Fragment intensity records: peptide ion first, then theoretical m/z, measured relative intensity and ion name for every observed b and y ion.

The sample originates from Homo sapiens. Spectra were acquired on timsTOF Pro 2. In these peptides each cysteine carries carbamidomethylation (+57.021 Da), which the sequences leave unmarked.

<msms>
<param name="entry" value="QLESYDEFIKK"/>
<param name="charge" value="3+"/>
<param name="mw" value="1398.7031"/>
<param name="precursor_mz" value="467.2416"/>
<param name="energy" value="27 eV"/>
<masses>1029.525 942.493 779.430 664.403 579.787 535.360 515.266 471.750 388.292 268.184 242.150</masses>
<heights>16 77 62 37 86 61 98 100 35 74 60</heights>
<ann>"y8" "y7" "y6" "y5" "y9++" "y4" "y8++" "y7++" "y3" "y4++" "b2"</ann>
</msms>

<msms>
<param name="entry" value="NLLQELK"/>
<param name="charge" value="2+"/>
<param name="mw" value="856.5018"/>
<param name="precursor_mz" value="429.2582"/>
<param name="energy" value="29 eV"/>
<masses>743.466 630.382 517.298 389.239 341.218 260.197 228.134</masses>
<heights>34 100 30 18 20 30 14</heights>
<ann>"y6" "y5" "y4" "y3" "b3" "y2" "b2"</ann>
</msms>

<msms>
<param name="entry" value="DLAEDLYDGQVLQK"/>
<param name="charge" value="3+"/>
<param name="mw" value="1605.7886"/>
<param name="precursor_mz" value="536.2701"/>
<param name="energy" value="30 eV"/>
<masses>1178.605 1063.578 950.494 787.431 746.388 672.404 657.309 544.225 532.293 487.324 429.198 388.255 300.155</masses>
<heights>99 55 84 71 80 51 84 77 58 100 73 60 66</heights>
<ann>"y10" "y9" "y8" "y7" "y13++" "y6" "b6" "b5" "y9++" "y4" "b4" "y3" "b3"</ann>
</msms>

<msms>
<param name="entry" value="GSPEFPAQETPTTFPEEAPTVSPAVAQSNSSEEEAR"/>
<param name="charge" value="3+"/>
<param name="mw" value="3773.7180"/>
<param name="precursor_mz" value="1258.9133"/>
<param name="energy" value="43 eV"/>
<masses>1490.680 1474.677 1416.662 1343.611 1216.564 1136.481 1044.463 1029.982 965.461 943.416 929.943 814.373 807.348 781.358 737.842 720.316 686.314 633.284 518.225</masses>
<heights>47 77 84 55 87 60 43 69 78 36 100 52 62 78 72 29 52 69 41</heights>
<ann>"b14" "y14" "y27++" "b13" "y23++" "y10" "b10" "y20++" "y19++" "b9" "y18++" "b8" "y7" "y15++" "y14++" "y6" "b7" "y5" "b5"</ann>
</msms>

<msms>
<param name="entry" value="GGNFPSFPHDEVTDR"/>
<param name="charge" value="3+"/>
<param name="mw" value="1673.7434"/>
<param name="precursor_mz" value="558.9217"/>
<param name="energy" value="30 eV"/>
<masses>1202.544 1115.512 968.443 871.390 734.332 723.836 707.315 650.302 619.305 601.775 560.246 558.259 490.262 484.725 436.199 391.194 376.162 229.093</masses>
<heights>22 15 85 17 42 43 23 100 38 40 11 40 26 50 57 32 26 34</heights>
<ann>"y10" "y9" "y8" "y7" "y6" "y12++" "b7" "y11++" "y5" "y10++" "b6" "y9++" "y4" "y8++" "y7++" "y3" "b4" "b3"</ann>
</msms>

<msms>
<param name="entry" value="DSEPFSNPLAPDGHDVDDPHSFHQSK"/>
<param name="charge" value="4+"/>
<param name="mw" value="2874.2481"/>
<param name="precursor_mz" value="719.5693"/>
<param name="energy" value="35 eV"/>
<masses>1224.054 1150.520 1107.004 1058.479 1049.983 1001.456 987.442 967.474 954.898 944.914 909.396 874.358 870.422 803.356 777.305 774.845 733.363 732.823 648.802 646.331 499.262 484.241 435.714 429.162</masses>
<heights>50 30 20 18 41 26 34 21 46 28 18 22 11 11 36 33 28 32 47 23 20 100 44 24</heights>
<ann>"y22++" "y21++" "y20++" "b10" "y19++" "y18++" "b9" "y8" "b18++" "y17++" "y16++" "b8" "y7" "y14++" "b7" "y13++" "y6" "b14++" "y11++" "y5" "y4" "y8++" "y7++" "b4"</ann>
</msms>

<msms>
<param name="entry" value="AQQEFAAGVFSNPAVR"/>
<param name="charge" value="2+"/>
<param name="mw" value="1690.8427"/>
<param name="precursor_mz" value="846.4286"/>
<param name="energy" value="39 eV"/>
<masses>1492.754 1235.653 1136.537 1088.585 1049.505 1017.548 946.510 902.437 889.489 803.368 790.421 746.347 675.310 643.352 604.273 556.320 457.204 442.277 328.162</masses>
<heights>66 61 38 64 20 48 65 55 39 60 100 50 94 92 77 100 46 46 77</heights>
<ann>"y14" "y12" "b11" "y11" "b10" "y10" "y9" "b9" "y8" "b8" "y7" "b7" "b6" "y6" "b5" "y5" "b4" "y4" "b3"</ann>
</msms>

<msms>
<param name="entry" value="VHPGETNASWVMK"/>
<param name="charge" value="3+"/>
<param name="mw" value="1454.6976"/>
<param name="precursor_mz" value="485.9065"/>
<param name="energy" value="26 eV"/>
<masses>893.411 835.413 806.379 735.342 721.370 650.333 621.299 610.292 563.301 520.251 418.210 403.693 391.209 377.222 334.187 278.153</masses>
<heights>57 76 67 53 55 47 55 73 97 71 86 100 91 94 79 63</heights>
<ann>"b9" "y7" "b8" "b7" "y6" "y5" "b6" "y11++" "y4" "b5" "y7++" "b8++" "b4" "y3" "b3" "y2"</ann>
</msms>

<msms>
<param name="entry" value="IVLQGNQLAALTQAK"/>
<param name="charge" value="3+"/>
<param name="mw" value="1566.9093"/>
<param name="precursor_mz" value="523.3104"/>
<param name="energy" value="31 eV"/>
<masses>1242.680 1114.621 943.557 866.509 815.499 753.425 702.414 631.377 625.367 621.844 560.340 511.324 454.302 447.256 326.244 218.150 213.160</masses>
<heights>26 55 31 20 64 36 100 76 36 13 21 39 37 39 57 54 20</heights>
<ann>"y12" "y11" "y9" "b8" "y8" "b7" "y7" "y6" "b6" "y12++" "y5" "b5" "b4" "y4" "b3" "y2" "b2"</ann>
</msms>

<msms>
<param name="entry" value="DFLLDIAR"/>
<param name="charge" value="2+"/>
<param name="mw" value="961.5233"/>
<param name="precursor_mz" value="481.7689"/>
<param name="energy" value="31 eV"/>
<masses>847.504 700.435 587.351 474.267 376.187 359.240 263.103 246.156</masses>
<heights>4 66 90 100 23 28 15 9</heights>
<ann>"y7" "y6" "y5" "y4" "b3" "y3" "b2" "y2"</ann>
</msms>

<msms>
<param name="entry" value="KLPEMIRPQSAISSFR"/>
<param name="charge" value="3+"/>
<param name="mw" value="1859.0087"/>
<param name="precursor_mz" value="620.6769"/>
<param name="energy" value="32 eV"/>
<masses>866.464 809.922 767.405 761.396 696.874 680.373 631.354 590.829 574.812 496.762 496.251 468.282 322.187 242.186</masses>
<heights>41 100 18 26 51 18 47 32 47 23 40 8 41 37</heights>
<ann>"y15++" "y14++" "y7" "y13++" "y12++" "y6" "y11++" "b10++" "y10++" "y9++" "y4" "b4" "y2" "b2"</ann>
</msms>